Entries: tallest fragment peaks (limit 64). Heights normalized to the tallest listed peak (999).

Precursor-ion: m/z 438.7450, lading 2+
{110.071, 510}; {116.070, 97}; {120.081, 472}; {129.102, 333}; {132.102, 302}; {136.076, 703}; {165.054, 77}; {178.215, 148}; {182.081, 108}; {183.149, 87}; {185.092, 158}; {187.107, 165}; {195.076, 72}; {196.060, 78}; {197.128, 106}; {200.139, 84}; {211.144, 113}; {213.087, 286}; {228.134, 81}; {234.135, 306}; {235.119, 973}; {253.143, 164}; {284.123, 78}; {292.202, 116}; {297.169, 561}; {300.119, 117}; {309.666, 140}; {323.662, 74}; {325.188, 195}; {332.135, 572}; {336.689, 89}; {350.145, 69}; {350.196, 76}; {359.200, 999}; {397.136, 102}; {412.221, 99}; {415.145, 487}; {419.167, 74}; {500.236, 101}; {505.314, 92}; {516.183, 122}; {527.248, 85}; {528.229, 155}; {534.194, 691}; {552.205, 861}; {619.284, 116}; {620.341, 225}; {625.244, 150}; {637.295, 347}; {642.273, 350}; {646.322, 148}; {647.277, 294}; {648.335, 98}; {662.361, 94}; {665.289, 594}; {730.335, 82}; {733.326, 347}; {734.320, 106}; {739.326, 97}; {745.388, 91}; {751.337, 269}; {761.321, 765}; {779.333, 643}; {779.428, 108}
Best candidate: PDAKSFVL
Conf.: 90%
Molecular formula: C41H65N9O12
Theoretical neutral mass: 875.4753 Da
Mass error: +0.2 ppm
Explained intensity: 12%
Backbone bonds with an ion: 6 of 7
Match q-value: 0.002
Assigned peaks: y1 132.102; y7 779.428; b2 213.087; b3 284.123; b4 412.221; b6 646.322; b6^2 323.662; b7 745.388; b2-H2O 195.076; a2 185.092; imm F 120.081

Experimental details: Source species: Homo sapiens. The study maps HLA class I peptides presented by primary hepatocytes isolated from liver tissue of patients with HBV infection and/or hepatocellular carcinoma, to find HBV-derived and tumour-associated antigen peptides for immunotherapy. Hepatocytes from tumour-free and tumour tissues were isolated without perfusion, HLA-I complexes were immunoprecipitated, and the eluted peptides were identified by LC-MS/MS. Recorded for this sample: extract: HLA-I bound peptides (immunoprecipitation). Peptides analyzed as is, no protease digest. The peptide ions were fragmented by HCD; the mass spectrometer was Orbitrap Fusion Lumos.